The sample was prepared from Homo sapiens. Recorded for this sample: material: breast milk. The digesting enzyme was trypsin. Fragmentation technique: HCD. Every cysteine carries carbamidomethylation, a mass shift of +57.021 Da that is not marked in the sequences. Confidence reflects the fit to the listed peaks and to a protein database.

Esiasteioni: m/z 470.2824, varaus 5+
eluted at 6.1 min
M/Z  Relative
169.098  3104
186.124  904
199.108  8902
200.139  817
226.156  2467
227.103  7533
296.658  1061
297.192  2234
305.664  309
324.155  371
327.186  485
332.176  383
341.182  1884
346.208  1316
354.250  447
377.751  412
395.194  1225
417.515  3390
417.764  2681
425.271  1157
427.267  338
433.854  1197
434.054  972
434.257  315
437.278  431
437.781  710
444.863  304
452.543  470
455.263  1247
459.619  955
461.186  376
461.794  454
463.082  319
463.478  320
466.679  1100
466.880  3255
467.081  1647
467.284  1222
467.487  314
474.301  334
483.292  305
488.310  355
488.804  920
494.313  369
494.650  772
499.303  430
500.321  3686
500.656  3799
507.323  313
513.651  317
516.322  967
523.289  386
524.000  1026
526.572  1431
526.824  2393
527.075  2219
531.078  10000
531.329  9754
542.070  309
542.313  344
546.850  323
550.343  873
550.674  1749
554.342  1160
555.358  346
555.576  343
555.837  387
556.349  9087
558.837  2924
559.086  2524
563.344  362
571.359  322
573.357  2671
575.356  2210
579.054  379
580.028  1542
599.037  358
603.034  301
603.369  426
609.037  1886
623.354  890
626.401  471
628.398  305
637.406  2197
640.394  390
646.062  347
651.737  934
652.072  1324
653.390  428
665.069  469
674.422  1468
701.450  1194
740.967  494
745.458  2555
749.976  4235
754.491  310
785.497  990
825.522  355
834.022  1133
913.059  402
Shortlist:
* PEPAKSAPAPKKGSKKAVTKAQK (99%)
Mods: none | Calculated mass: 2346.3747 Da | Mass error: +0.4 ppm | Matched intensity: 59% | Bond coverage: 17 of 22
Peak annotations:
556.349 y_16+++
199.108 a_2
227.103 b_2
749.976 y_14++
500.656 y_14+++ isotope
500.321 y_14+++
466.880 parent-NH3^5
169.098 int(PA)
573.357 y_11++
745.458 y_7
226.156 int(PK)
297.192 int(PAK)
575.356 y_5
637.406 y_12++
609.037 y_18+++
341.182 b_7++
467.081 parent-NH3^5 isotope
580.028 y_17+++
674.422 y_6
652.072 y_19+++ isotope
346.208 y_3
455.263 int(PAKSA)
395.194 b_4
467.284 parent-NH3^5 2nd isotope
701.450 y_13++
425.271 y_12+++
834.022 y_16++
466.679 parent-H2O^5
296.658 b_6-H2O++
524.000 y_15+++
785.497 y_15++
651.737 y_19+++
186.124 int(KG)
200.139 int(AK)
740.967 y_14-H2O++
626.401 int(PKKGSK)
354.250 int(PKK)
437.278 y_8++
913.059 y_18++
523.289 b_5
332.176 b_7-H2O++
324.155 b_3
474.301 y_4
467.487 parent-NH3^5 3rd isotope
305.664 b_6++
628.398 y_12-H2O++